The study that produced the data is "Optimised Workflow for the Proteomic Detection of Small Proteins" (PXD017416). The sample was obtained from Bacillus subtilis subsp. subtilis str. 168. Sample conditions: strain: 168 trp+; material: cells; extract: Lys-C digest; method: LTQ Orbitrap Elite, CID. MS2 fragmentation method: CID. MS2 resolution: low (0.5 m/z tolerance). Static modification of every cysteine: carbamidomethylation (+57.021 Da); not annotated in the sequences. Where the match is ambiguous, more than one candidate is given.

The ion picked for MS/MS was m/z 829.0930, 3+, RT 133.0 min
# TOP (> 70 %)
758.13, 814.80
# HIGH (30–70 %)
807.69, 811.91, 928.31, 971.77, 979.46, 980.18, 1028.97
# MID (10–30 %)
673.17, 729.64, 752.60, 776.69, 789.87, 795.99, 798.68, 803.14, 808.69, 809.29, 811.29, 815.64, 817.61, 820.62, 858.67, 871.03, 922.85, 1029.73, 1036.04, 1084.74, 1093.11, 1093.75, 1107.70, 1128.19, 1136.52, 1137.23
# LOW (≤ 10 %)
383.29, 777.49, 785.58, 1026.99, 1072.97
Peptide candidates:
1. [+43.0058]-GISDQSNLLGLNAAIEAARAGESGK (about even)
Measured neutral mass: 2484.257 Da
Ions assigned: 673.17: y14 2+; 758.13: y16 2+; 811.91: b16-H2O 2+; 814.80: y17 2+; 820.62: b16 2+; 858.67: b8; 871.03: y18 2+; 928.31: y19 2+; 971.77: b9 or y20 2+; 1028.97: b10; 1036.04: y21 2+; 1093.11: y22 2+